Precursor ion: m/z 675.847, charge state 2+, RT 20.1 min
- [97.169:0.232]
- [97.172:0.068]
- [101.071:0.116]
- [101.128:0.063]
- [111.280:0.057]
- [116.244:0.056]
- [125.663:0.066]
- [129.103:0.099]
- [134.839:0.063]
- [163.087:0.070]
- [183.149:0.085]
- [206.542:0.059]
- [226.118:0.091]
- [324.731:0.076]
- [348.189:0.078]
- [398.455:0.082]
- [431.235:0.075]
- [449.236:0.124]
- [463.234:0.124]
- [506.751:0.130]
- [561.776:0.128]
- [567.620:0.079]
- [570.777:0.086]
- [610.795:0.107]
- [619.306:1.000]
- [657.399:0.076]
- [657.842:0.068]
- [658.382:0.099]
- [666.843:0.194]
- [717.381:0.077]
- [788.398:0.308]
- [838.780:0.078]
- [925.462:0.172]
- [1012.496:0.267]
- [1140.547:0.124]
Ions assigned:
431.235 y_3
788.398 y_7
925.462 y_8
463.234 y_8^2
1012.496 y_9
506.751 y_9^2
1140.547 y_10
570.777 y_10^2
619.306 y_11^2
561.776 y_10-H2O^2
610.795 y_11-NH3^2
183.149 a_2
666.843 p-H2O^2
226.118 internal-PQ
101.071 imm. Q
Match: LPQSHGSNVQQR (prob. 0.99)
PTMs: none
Elemental formula: C55H91N21O19
Calculated mass: 1349.6800 Da
Backbone bonds with an ion: 6 of 11
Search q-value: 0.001

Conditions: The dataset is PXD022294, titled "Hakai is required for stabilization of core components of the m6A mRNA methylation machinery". Origin (species): Drosophila melanogaster. S2R+ cells depleted by dsRNA over 6 days, MG132 for 6 h before RIPA lysis; SILAC heavy/light lysates mixed 1:1, in-gel trypsin digestion, C18 StageTips; LC-MS/MS on Q Exactive Plus, MaxQuant quantification. Recorded for this sample: strain: S2R+; material: cells; genotype: control knockdown (lacZ dsRNA). The protein sample was treated with trypsin for digestion. The fragmentation method was HCD, and the measurements were made on Q Exactive Plus.